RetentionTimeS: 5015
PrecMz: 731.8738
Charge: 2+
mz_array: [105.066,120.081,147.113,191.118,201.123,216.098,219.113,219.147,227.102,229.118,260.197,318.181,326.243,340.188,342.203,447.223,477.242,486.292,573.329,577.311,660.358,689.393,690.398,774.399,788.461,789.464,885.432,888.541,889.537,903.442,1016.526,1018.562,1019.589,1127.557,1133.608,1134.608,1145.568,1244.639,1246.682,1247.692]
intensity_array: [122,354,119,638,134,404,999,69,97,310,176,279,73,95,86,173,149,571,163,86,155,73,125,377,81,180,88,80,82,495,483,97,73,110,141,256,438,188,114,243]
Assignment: AFVELENSSPELK
Certainty: secure, 99%
Could also be: none found
Calculated mass: 1461.7351 Da
Backbone bonds with an ion: 10 of 12
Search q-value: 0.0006
Stretches of unproven order: A1-F2, P10-E11
Peak assignments: y1 147.113; y2 260.197; y4 486.292; y5 573.329; y6 660.358; y7 774.399; y8 903.442; y9 1016.526; y10 1145.568; y11 1244.639; b2 219.113; b3 318.181; b4 447.223; y8-H2O 885.432; y10-H2O 1127.557; a2 191.118; int. VE-CO 201.123; int. PE 227.102; int. VE 229.118; int. PEL 340.188; int. VEL 342.203; imm(F) 120.081

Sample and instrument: The proteins underwent trypsin digestion. Fragment ions were generated by HCD.